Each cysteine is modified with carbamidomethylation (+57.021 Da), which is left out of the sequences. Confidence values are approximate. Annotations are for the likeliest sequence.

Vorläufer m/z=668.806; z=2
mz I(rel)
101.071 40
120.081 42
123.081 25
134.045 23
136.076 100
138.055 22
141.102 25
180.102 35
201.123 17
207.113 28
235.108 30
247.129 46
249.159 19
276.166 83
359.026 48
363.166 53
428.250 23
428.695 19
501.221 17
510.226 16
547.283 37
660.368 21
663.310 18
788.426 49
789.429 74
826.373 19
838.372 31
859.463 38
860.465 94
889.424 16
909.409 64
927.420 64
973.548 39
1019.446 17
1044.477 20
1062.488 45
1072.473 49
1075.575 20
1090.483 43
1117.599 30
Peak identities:
m/z 134.045: y1
m/z 136.076: immonium Y
m/z 141.102: a2
m/z 247.129: y2
m/z 663.310: b6
m/z 826.373: b7
m/z 909.409: b8-H2O
m/z 927.420: b8
m/z 1062.488: a9
m/z 1072.473: b9-H2O
m/z 1090.483: b9
Sequences that fit:
1. APDELHYTYLD (0.99)
Formula: C61H85N13O21; Share of listed intensity explained: 33%; Bond coverage: 5 of 10; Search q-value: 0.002; Observed mass: 1335.597 Da; Specificity: one end was not made by the enzyme; Order not shown by the fragments: A1-H6

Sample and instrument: The sample under study is from Homo sapiens. The digestion used trypsin. MS/MS acquired on Q Exactive HF. Fragments with a clear isotope pattern were recalculated as singly charged ions.